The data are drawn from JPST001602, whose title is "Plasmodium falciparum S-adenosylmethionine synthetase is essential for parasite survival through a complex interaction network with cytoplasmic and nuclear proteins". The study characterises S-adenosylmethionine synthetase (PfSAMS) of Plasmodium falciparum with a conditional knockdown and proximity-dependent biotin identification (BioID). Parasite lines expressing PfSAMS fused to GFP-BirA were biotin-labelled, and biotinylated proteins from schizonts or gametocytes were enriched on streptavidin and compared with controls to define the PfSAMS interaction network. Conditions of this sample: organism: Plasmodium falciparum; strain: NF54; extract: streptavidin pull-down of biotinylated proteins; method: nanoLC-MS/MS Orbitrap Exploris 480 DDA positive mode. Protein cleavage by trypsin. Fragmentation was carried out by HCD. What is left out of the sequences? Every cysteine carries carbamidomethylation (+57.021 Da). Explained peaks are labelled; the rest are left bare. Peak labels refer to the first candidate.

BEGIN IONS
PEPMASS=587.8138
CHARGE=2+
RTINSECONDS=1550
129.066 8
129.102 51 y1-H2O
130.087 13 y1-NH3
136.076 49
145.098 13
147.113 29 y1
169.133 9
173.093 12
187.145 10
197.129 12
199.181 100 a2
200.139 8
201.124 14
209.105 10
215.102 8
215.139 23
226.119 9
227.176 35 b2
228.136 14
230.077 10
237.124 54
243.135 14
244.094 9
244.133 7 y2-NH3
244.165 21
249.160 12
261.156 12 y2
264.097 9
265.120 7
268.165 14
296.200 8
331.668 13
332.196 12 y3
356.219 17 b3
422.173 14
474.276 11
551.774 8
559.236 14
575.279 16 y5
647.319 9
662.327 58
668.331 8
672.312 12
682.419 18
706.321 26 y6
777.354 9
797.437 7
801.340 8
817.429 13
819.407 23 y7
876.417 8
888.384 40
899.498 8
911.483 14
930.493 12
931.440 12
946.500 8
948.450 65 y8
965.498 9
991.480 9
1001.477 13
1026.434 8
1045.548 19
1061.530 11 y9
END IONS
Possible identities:
#1 IIEIMNEANK (99%)
PTMs: none | Elemental formula: C50H87N13O17S | Calculated mass: 1173.6064 Da | Precursor mass error: +5.7 ppm | Bonds covered: 8 of 9 | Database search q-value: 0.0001 | Residues the ladder does not order: N6-E7